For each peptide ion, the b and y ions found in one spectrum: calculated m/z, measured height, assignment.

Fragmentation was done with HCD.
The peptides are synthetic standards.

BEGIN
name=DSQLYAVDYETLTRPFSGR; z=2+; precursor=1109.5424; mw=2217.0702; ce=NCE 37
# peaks
m/z: 663.844 Int.: 1000 (y11++)
m/z: 1052.029 Int.: 400 (y18++)
m/z: 331.125 Int.: 360 (b3+)
m/z: 563.294 Int.: 340 (y5+)
m/z: 444.209 Int.: 200 (b4+)
m/z: 175.119 Int.: 120 (y1+)
m/z: 517.791 Int.: 120 (y9++)
m/z: 944.484 Int.: 120 (y16++)
m/z: 887.942 Int.: 90 (y15++)
m/z: 203.066 Int.: 60 (b2+)
m/z: 678.309 Int.: 50 (b6+)
m/z: 770.891 Int.: 50 (y13++)
m/z: 1034.574 Int.: 40 (y9+)
END

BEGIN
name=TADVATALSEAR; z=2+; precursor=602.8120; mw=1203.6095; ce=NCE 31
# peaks
m/z: 818.437 Int.: 1000 (y8+)
m/z: 288.119 Int.: 890 (b3+)
m/z: 747.400 Int.: 730 (y7+)
m/z: 1032.532 Int.: 490 (y10+)
m/z: 173.092 Int.: 340 (b2+)
m/z: 646.352 Int.: 320 (y6+)
m/z: 575.315 Int.: 280 (y5+)
m/z: 917.505 Int.: 220 (y9+)
m/z: 462.231 Int.: 200 (y4+)
m/z: 387.187 Int.: 160 (b4+)
m/z: 246.156 Int.: 120 (y2+)
m/z: 458.225 Int.: 70 (b5+)
m/z: 175.119 Int.: 50 (y1+)
m/z: 375.199 Int.: 40 (y3+)
m/z: 559.272 Int.: 20 (b6+)
m/z: 630.309 Int.: 20 (b7+)
m/z: 1103.569 Int.: 20 (y11+)
END

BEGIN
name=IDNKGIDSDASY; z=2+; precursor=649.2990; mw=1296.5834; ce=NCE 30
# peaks
m/z: 269.113 Int.: 1000 (y2+)
m/z: 182.081 Int.: 890 (y1+)
m/z: 479.727 Int.: 310 (b9++)
m/z: 1029.485 Int.: 270 (b10+)
m/z: 958.448 Int.: 240 (b9+)
m/z: 229.118 Int.: 200 (b2+)
m/z: 641.362 Int.: 200 (b6+)
m/z: 756.389 Int.: 140 (b7+)
m/z: 1116.517 Int.: 140 (b11+)
m/z: 535.243 Int.: 120 (y10++)
m/z: 1069.480 Int.: 120 (y10+)
m/z: 1184.507 Int.: 110 (y11+)
m/z: 515.246 Int.: 90 (b10++)
m/z: 528.278 Int.: 90 (b5+)
m/z: 558.762 Int.: 80 (b11++)
m/z: 843.421 Int.: 70 (b8+)
m/z: 471.256 Int.: 60 (b4+)
m/z: 340.150 Int.: 50 (y3+)
m/z: 343.161 Int.: 40 (b3+)
m/z: 378.698 Int.: 30 (b7++)
END

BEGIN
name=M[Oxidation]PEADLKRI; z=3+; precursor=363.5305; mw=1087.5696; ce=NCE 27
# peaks
m/z: 265.195 Int.: 1000 (y4++)
m/z: 416.298 Int.: 480 (y3+)
m/z: 471.274 Int.: 230 (y8++)
m/z: 288.203 Int.: 120 (y2+)
m/z: 715.446 Int.: 100 (y6+)
m/z: 208.653 Int.: 90 (y3++)
m/z: 529.382 Int.: 60 (y4+)
m/z: 844.489 Int.: 60 (y7+)
m/z: 422.748 Int.: 50 (y7++)
m/z: 644.409 Int.: 50 (y5+)
m/z: 358.227 Int.: 40 (y6++)
m/z: 322.708 Int.: 30 (y5++)
m/z: 560.202 Int.: 30 (b5+)
m/z: 245.095 Int.: 20 (b2+)
m/z: 374.138 Int.: 10 (b3+)
END